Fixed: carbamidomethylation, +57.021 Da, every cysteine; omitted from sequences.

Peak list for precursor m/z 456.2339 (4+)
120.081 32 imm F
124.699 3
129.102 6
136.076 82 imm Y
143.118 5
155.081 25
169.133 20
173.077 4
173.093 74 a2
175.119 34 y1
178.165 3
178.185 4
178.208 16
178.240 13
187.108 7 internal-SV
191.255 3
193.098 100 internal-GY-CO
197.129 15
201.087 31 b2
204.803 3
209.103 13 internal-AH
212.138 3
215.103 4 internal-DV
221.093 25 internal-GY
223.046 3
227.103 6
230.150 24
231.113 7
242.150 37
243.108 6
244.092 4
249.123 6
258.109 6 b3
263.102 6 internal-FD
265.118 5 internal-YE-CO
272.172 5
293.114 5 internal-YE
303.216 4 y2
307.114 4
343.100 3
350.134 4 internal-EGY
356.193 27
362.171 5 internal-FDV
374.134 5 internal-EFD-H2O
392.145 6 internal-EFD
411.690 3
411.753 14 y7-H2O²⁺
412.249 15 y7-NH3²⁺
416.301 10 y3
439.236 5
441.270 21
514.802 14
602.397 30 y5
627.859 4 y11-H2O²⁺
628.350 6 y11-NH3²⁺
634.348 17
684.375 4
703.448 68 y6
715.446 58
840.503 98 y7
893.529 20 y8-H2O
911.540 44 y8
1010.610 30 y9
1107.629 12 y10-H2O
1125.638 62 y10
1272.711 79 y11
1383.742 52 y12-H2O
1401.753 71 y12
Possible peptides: {"AEGYEFDVAHTSVLKR": 0.99}
PTMs: none; Elemental formula: C81H124N22O26; Error: +0.4 ppm; Matched intensity: 74%; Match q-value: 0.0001; Protein: Phosphoglycerate mutase (LOC113503204, A0A7E5WJC3); Position in protein: 48-63; Protein's organism: Trichoplusia ni

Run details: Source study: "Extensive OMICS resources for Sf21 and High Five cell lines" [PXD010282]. The study's record names Spodoptera frugiperda and Trichoplusia ni. The sample: strain: High Five; material: cells; extract: tryptic peptides, high pH reversed-phase prefractionated; method: MaxQuant Andromeda peak list, HCD FTMS. Cleavage enzyme: trypsin. Fragment m/z values are singly charged equivalents where a charge could be assigned, and as recorded otherwise.